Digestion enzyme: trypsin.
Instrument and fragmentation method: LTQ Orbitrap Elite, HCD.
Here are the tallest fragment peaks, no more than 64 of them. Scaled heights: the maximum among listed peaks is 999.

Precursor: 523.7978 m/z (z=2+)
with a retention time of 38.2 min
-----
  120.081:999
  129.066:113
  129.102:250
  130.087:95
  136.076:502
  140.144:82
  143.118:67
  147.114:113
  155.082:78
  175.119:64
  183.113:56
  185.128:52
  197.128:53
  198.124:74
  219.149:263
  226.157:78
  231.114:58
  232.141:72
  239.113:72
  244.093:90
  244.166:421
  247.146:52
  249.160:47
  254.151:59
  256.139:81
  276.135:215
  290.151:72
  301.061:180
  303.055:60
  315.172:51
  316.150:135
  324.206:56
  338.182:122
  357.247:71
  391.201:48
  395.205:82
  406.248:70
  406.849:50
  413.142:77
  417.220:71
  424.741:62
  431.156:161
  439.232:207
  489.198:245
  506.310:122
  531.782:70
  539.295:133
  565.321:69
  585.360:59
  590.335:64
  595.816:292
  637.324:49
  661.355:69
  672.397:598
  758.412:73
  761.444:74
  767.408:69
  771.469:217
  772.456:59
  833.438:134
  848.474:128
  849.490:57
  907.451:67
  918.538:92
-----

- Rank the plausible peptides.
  {"GAFVSEVLPK": 0.99}

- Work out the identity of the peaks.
  120.08 (immonium F), 129.07 (b2), 129.10 (y1-H2O), 130.09 (y1-NH3), 147.11 (y1), 226.16 (y2-H2O), 244.17 (y2), 276.14 (b3), 316.15 (internal VSE), 357.25 (y3), 585.36 (y5), 672.40 (y6), 771.47 (y7), 918.54 (y8)

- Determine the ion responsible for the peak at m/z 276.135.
  The identity of the m/z 276.135 peak is b3: the first 3 residues (GAF), charge 1+.

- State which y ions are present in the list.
  y1, y2, y3, y5, y6, y7 and y8.

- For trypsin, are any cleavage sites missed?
  It has none.

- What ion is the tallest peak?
  What appears at m/z 120.081 is immonium F, namely the immonium ion of phenylalanine.